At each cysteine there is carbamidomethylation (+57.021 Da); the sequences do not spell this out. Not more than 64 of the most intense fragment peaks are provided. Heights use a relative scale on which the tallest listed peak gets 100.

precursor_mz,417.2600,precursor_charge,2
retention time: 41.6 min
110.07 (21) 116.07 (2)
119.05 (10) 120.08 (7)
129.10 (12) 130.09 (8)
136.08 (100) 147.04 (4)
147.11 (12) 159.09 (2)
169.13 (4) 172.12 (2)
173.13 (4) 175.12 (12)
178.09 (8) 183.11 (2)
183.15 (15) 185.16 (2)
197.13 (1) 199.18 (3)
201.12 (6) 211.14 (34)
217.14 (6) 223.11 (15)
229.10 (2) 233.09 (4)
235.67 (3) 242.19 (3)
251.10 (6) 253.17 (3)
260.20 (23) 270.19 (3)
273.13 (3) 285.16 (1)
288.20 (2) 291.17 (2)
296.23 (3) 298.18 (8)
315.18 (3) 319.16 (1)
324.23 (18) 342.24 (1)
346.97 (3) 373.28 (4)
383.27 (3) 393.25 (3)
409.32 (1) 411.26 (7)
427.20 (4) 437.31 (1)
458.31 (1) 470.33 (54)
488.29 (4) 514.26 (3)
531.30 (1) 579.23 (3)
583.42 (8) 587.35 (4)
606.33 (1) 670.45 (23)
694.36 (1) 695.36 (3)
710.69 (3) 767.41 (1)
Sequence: YSLPLIK
Confidence in the match: 99%
Modified residues: none
Calculated mass: 832.5058 Da
Precursor mass error: -0.5 ppm
Explained intensity: 71%
Bonds covered: 6 of 6
Protein: NADH-cytochrome b5 reductase (413189, A0A7M7R6H5)
Position in protein: 55-61
Order not fixed by the main ion series: none
Peak annotations: 129.10 (y1-H2O) | 130.09 (y1-NH3) | 136.08 (Y immonium) | 147.11 (y1) | 173.13 (int(SL-CO)) | 183.11 (int(SL-H2O)) | 183.15 (int(LP-CO)) | 201.12 (int(SL)) | 211.14 (int(LP)) | 223.11 (a2) | 233.09 (b2-H2O) | 235.67 (y4++) | 242.19 (y2-H2O) | 251.10 (b2) | 260.20 (y2) | 298.18 (int(SLP)) | 324.23 (int(LPL)) | 373.28 (y3) | 411.26 (int(SLPL)) | 437.31 (int(LPLI)) | 470.33 (y4) | 583.42 (y5) | 670.45 (y6)

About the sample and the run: Species of origin: Apis mellifera. Digestion protease: trypsin. Recorded on Q Exactive.